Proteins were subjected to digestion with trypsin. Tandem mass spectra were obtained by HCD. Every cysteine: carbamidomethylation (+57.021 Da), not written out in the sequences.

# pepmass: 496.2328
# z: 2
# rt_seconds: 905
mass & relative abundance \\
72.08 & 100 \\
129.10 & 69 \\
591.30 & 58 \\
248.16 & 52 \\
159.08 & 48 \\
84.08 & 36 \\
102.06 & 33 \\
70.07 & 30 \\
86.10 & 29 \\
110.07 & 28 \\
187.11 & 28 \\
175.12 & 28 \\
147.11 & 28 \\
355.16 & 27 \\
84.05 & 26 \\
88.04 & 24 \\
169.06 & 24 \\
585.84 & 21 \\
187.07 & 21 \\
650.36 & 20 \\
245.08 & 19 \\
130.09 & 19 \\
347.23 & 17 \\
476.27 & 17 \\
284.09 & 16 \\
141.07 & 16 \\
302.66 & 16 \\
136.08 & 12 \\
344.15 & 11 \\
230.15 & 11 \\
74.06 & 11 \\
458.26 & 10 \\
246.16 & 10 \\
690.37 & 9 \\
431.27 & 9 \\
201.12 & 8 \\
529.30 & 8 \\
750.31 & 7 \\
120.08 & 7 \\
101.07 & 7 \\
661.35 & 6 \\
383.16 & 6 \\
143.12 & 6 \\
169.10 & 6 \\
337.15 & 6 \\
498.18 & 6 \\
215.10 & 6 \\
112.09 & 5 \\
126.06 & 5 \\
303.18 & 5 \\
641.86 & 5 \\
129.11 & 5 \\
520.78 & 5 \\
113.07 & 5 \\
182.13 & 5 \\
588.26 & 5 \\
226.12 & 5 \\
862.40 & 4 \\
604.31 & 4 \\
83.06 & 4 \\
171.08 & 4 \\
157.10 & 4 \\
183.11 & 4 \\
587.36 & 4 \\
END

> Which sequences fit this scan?
EGDVDEVTK - 0.99

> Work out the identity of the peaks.
147.11 is y1; 248.16 is y2; 347.23 is y3; 476.27 is y4; 591.30 is y5; 690.37 is y6; 187.07 is b2; 129.10 is y1-18; 130.09 is y1-17; 230.15 is y2-18; 458.26 is y4-18; 169.06 is b2-18; 284.09 is b3-18; 383.16 is b4-18; 498.18 is b5-18; 102.06 is a1; 159.08 is a2; 183.11 is VT-18 internal; 187.11 is DV-28 internal; 201.12 is VT internal; 215.10 is DV internal; 245.08 is DE internal; 344.15 is VDE internal; 72.08 is imm V; 74.06 is imm T; 84.05 is imm E-18; 84.08 is imm K-17; 88.04 is imm D